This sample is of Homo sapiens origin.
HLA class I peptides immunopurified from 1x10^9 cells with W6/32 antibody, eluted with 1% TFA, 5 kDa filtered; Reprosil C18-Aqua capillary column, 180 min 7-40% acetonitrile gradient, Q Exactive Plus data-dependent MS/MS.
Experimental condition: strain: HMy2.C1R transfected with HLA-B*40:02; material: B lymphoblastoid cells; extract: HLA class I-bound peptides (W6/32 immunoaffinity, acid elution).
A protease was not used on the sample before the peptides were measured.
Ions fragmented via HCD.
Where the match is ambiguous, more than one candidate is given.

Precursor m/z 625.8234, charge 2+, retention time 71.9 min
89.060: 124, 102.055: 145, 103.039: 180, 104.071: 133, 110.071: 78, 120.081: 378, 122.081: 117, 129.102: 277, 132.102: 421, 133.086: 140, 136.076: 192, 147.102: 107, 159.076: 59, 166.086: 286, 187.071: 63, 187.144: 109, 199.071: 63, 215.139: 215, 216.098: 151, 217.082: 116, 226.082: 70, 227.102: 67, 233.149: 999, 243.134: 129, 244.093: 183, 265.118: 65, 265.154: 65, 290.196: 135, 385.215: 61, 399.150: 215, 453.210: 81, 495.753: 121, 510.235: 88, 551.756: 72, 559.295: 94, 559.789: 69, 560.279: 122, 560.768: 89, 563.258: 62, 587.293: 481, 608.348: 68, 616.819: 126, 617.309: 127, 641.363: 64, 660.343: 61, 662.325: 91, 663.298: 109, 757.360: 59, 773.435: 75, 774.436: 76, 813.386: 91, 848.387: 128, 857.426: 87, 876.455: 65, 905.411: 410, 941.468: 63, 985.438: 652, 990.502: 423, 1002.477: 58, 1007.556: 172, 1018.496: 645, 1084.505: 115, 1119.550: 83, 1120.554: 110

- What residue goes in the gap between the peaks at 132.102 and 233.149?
  The step is 101.047; threonine (T) has residue mass 101.048 and matches it.

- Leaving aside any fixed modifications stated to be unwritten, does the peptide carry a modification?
  No reportable modification.

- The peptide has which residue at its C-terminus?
  Leucine or isoleucine, i.e. L/I.

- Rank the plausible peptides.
  NEYRVGEGITL, probability 99%

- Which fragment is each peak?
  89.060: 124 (?), 102.055: 145 (imm(E)), 103.039: 180 (?), 104.071: 133 (?), 110.071: 78 (?), 120.081: 378 (?), 122.081: 117 (?), 129.102: 277 (?), 132.102: 421 (y1), 133.086: 140 (?), 136.076: 192 (imm(Y)), 147.102: 107 (?), 159.076: 59 (int(GE-CO)), 166.086: 286 (?), 187.071: 63 (int(GE)), 187.144: 109 (?), 199.071: 63 (?), 215.139: 215 (y2-H2O), 216.098: 151 (a2), 217.082: 116 (?), 226.082: 70 (b2-H2O), 227.102: 67 (?), 233.149: 999 (y2), 243.134: 129 (?), 244.093: 183 (b2), 265.118: 65 (?), 265.154: 65 (?), 290.196: 135 (?), 385.215: 61 (?), 399.150: 215 (?), 453.210: 81 (b8^2), 495.753: 121 (?), 510.235: 88 (?), 551.756: 72 (?), 559.295: 94 (?), 559.789: 69 (?), 560.279: 122 (b10^2), 560.768: 89 (?), 563.258: 62 (b4), 587.293: 481 (?), 608.348: 68 (?), 616.819: 126 (parent-H2O^2), 617.309: 127 (parent-NH3^2), 641.363: 64 (?), 660.343: 61 (?), 662.325: 91 (b5), 663.298: 109 (?), 757.360: 59 (?), 773.435: 75 (?), 774.436: 76 (?), 813.386: 91 (?), 848.387: 128 (b7), 857.426: 87 (?), 876.455: 65 (?), 905.411: 410 (b8), 941.468: 63 (?), 985.438: 652 (?), 990.502: 423 (a9), 1002.477: 58 (?), 1007.556: 172 (y9), 1018.496: 645 (b9), 1084.505: 115 (?), 1119.550: 83 (b10), 1120.554: 110 (b10+i)

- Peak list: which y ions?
  y1, y2 and y9.

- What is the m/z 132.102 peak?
  That's y1 at m/z 132.102, in other words the last residue (L), charge 1+.

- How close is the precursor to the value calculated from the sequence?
  By calculation the m/z is 625.8224, which means an error of +1.6 ppm.

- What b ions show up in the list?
  b2, b4, b5, b7, b8, b9 and b10.